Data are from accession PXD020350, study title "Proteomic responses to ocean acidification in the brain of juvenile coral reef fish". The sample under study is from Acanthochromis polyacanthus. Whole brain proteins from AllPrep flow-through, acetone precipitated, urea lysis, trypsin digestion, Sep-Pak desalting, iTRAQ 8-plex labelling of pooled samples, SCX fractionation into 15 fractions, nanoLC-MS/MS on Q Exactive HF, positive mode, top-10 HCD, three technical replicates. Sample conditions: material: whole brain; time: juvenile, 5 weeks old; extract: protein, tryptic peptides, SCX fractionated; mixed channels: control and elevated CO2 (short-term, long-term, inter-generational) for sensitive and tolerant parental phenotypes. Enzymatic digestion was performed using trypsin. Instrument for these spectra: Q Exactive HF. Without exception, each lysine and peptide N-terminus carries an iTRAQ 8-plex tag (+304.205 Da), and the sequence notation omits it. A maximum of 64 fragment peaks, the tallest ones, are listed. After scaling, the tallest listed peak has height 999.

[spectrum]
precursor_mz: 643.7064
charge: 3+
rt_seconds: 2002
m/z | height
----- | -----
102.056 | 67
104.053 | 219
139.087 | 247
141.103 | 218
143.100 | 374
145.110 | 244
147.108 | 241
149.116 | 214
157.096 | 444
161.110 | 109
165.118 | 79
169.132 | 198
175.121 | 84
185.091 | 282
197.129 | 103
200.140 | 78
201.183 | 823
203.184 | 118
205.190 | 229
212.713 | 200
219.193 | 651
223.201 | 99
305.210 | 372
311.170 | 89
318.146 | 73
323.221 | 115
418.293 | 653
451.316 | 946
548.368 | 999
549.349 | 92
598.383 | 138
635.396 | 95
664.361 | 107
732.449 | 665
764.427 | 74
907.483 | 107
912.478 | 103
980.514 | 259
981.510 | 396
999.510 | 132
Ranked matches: {"IMN[+0.9840]TFSVVPSPK": "95%"}
Monoisotopic mass: 1928.0902 Da | Error: +3.7 ppm | Explained intensity: 53% | Bonds covered: 8 of 11 | Measured neutral mass: 1928.097 Da
Identified fragments: 451.316 [y1]; 548.368 [y2]; 635.396 [y3]; 732.449 [y4]; 418.293 [b1]; 664.361 [b3]; 912.478 [b5]; 999.510 [b6]; 981.510 [b6-18]; 157.096 [int. PS-28]; 169.132 [int. VP-28]; 185.091 [int. PS]; 197.129 [int. VP]; 104.053 [imm M]; 305.210 [cleaved tag]